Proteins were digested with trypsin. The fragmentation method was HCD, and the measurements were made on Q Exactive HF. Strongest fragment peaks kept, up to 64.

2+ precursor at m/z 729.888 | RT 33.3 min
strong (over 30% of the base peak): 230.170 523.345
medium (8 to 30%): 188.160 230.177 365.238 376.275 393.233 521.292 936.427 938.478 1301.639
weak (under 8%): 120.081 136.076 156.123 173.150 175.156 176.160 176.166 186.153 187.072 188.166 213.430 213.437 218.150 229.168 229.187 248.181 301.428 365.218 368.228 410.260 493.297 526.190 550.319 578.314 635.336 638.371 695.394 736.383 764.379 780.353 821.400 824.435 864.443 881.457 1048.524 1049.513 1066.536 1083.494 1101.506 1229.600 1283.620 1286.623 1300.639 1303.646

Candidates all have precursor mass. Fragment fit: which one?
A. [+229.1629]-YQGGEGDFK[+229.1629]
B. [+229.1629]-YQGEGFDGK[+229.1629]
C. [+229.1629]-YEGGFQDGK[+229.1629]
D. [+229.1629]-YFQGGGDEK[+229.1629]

Select A ([+229.1629]-YQGGEGDFK[+229.1629]). b and y ions with a match: 16 for A, 10 for B, 4 for C and 4 for D.

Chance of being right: 0.99
Explained peaks: cleaved tag (230.170), y2 (523.345), b1 (393.233), a1 (365.238), b7 (936.427), b2 (521.292), y1 (376.275), y7 (938.478), y4 (695.394), a2 (493.297), b3 (578.314), a5 (736.383), b5 (764.379), b4 (635.336), y6 (881.457), y8-NH3 (1049.513), y3 (638.371), y8 (1066.536), Y immonium (136.076), b6 (821.400), y5 (824.435), b8 (1083.494), internal-GE (187.072), F immonium (120.081), y8-H2O (1048.524), a3 (550.319)